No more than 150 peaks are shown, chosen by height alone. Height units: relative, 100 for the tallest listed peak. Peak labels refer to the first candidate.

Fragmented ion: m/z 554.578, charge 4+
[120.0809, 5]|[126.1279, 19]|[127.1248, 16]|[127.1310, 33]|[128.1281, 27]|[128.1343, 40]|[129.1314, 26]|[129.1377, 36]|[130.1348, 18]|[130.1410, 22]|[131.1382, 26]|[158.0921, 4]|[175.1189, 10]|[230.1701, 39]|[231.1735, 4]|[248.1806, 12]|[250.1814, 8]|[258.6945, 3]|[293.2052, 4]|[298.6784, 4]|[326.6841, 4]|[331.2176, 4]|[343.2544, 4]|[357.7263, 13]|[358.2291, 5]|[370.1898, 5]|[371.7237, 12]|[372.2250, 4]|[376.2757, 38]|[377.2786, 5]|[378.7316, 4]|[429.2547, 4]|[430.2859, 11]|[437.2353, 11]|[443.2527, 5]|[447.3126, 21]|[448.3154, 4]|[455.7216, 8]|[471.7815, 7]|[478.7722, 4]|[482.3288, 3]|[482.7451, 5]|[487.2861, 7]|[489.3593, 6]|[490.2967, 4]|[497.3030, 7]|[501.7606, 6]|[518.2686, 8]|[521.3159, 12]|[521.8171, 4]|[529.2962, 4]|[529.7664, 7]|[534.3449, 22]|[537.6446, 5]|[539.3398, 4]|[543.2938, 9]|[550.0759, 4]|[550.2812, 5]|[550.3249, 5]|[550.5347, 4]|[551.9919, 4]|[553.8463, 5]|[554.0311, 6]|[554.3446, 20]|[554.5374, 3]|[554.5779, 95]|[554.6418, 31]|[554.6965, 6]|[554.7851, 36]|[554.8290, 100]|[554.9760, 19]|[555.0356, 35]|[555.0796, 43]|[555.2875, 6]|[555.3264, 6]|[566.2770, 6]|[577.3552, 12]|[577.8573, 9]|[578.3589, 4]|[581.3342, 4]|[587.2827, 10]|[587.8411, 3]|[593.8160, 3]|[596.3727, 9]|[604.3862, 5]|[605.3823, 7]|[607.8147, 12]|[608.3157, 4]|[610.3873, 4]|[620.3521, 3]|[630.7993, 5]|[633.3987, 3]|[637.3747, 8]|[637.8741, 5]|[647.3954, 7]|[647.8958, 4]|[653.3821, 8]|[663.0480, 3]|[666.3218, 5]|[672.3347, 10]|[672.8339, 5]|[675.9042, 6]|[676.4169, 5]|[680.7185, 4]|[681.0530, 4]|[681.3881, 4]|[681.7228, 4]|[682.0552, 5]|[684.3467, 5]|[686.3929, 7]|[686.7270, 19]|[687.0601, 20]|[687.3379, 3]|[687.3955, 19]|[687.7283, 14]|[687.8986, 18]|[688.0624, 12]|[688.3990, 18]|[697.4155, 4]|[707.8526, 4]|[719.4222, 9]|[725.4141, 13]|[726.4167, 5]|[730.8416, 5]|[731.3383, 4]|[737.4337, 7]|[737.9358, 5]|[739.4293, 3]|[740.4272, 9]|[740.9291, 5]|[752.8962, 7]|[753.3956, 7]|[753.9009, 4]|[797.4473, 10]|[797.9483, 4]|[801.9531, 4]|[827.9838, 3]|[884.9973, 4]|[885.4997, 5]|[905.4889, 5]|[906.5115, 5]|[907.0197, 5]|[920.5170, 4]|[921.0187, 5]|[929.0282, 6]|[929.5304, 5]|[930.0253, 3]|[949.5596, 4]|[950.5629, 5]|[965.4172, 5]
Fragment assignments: 376.2757 y(1) | 447.3126 y(2) | 534.3449 y(3) | 605.3823 y(4) | 719.4222 y(5) | 905.4889 y(7) | 587.8411 y(9)++ | 637.3747 y(10)++ | 737.4337 y(12)++ | 801.9531 y(13)++ | 343.2544 b(1) | 250.1814 b(2)++ | 371.7237 b(4)++ | 471.7815 b(6)++ | 521.3159 b(7)++ | 537.6446 b(12)+++ | 884.9973 b(14)++ | 920.5170 b(15)++ | 430.2859 y(2)-NH3 | 482.3288 b(2)-NH3 | 596.3727 b(3)-NH3 | 725.4141 b(4)-NH3 | 647.3954 b(9)-NH3++ | 675.9042 b(10)-NH3++ | 740.4272 b(11)-NH3++ | 797.4473 b(12)-NH3++ | 550.0759 parent-H2O++++ | 550.3249 parent-NH3++++ | 554.5779 parent++++ | 230.1701 cleaved tag | 126.1279 tag reporter | 127.1248 tag reporter | 127.1310 tag reporter | 128.1281 tag reporter | 128.1343 tag reporter | 129.1314 tag reporter | 129.1377 tag reporter | 130.1348 tag reporter | 130.1410 tag reporter | 131.1382 tag reporter | 231.1735 cleaved tag M+1 | 372.2250 b(4)++ M+1 | 377.2786 y(1) M+1 | 448.3154 y(2) M+1 | 521.8171 b(7)++ M+1 | 637.8741 y(10)++ M+1 | 647.8958 b(9)-NH3++ M+1 | 726.4167 b(4)-NH3 M+1 | 737.9358 y(12)++ M+1 | 740.9291 b(11)-NH3++ M+1 | 797.9483 b(12)-NH3++ M+1 | 885.4997 b(14)++ M+1 | 921.0187 b(15)++ M+1
Peptide call: (+229.16)-LRNEVTVLRGENASAK(+229.16)
Estimated confidence: near certain
Calculated monoisotopic mass: 2214.2850 Da
Share of listed intensity explained: 45%
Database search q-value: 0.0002
Source protein: CAP-Gly domain-containing linker protein 1 (CLIP1, P30622)
Location: 1252-1267
Measured neutral mass: 2214.283 Da

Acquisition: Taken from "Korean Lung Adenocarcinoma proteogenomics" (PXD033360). Source species: Homo sapiens. Sample conditions: material: lung tissue; clinical group: never-smoker lung adenocarcinoma without EGFR or ALK alteration; extract: tryptic peptides, high-pH reversed-phase fraction, global proteome; fraction: 4. The peptides come from proteins digested with trypsin. Which instrument and fragmentation? Q Exactive and HCD.